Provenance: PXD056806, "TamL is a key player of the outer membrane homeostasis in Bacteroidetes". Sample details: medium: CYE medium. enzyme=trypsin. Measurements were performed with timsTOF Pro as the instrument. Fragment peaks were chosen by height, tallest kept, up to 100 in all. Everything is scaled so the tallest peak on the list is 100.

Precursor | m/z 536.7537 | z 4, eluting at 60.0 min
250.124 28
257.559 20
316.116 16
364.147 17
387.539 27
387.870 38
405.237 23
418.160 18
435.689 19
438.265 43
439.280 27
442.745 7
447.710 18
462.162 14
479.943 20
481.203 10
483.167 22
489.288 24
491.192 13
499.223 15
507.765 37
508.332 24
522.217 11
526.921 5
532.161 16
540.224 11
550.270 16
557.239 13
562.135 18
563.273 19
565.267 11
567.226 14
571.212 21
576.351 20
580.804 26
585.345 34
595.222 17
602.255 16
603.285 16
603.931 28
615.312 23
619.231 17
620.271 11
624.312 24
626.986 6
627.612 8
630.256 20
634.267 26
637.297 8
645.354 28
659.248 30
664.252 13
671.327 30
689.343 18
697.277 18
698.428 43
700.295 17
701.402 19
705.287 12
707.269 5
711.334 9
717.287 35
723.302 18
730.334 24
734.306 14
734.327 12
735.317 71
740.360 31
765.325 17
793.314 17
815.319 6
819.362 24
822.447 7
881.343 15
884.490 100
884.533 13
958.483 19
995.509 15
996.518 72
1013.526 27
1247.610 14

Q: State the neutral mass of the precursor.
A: (m/z − 1.00728) × 4 = 2142.986 Da.

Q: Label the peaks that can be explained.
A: 364.147 -> SFE internal | 387.539 -> y9^3 | 387.870 -> y9^3 iso1 | 405.237 -> y6-H2O^2 | 438.265 -> y3 | 442.745 -> y7^2 | 557.239 -> b9-H2O^2 | 580.804 -> y9^2 | 585.345 -> y4 | 602.255 -> b5-NH3 | 615.312 -> y10-H2O^2 | 624.312 -> y10^2 | 698.428 -> y5 | 717.287 -> b6-NH3 | 734.306 -> b6 | 884.490 -> y7 | 995.509 -> y8-H2O | 996.518 -> y8-NH3 | 1013.526 -> y8 | 1247.610 -> y10

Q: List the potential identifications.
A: NFKDNDYSFEGELFYKK (confidence 99%)